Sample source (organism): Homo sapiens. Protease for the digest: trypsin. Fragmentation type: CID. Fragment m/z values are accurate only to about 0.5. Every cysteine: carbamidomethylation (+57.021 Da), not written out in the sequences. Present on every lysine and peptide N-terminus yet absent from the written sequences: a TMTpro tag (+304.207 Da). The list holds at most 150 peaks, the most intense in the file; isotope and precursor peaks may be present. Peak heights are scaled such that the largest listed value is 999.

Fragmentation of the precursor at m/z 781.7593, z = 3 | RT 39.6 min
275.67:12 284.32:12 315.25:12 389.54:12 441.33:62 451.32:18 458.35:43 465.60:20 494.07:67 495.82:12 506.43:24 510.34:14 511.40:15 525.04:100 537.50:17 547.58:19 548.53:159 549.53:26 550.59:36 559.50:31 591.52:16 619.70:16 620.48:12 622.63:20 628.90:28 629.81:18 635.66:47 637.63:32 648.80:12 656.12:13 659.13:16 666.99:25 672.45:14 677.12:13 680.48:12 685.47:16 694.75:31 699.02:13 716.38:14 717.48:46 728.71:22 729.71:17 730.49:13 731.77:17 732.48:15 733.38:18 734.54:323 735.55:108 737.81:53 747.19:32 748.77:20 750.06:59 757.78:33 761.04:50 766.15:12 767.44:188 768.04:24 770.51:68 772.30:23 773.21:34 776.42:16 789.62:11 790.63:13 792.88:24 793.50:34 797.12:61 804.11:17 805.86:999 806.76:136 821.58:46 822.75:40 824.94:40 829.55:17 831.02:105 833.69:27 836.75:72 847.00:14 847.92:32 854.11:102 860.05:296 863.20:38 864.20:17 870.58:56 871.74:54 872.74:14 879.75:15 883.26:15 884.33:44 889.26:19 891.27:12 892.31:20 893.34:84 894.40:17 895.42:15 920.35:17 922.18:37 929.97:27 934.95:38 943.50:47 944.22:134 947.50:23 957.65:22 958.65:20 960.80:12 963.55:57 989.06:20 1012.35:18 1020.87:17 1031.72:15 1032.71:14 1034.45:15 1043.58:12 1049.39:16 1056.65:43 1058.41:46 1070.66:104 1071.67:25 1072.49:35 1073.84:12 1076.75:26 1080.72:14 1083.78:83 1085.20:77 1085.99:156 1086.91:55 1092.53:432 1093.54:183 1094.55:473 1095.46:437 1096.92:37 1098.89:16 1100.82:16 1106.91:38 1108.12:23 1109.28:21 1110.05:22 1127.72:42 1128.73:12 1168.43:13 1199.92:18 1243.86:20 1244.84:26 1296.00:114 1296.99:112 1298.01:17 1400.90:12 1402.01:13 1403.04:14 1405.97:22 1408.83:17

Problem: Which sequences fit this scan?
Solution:
- NSLDASRPAGLSPTLTPGER	0.99

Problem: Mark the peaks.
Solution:
458.35: y4
559.50: y5
870.58: y8
957.65: y9
1070.66: y10
1296.00: y13
805.86: y16^2
863.20: y17^2
506.43: b2
734.54: b4
525.04: b7^2
637.63: b10^2
737.81: b12^2
836.75: b14^2
893.34: b15^2
854.11: y17-H2O^2
735.55: b4 iso1
1071.67: y10 iso1
1296.99: y13 iso1

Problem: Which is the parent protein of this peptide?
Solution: Transcription cofactor vestigial-like protein 4 (VGLL4, Q14135), residues 138 to 157.

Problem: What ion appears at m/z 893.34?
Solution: It is b15^2 at m/z 893.34: the first 15 residues (NSLDASRPAGLSPTL), charge 2+.

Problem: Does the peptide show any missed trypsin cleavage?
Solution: None present.

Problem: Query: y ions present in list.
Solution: y4, y5, y8, y9, y10, y13, y16 and y17.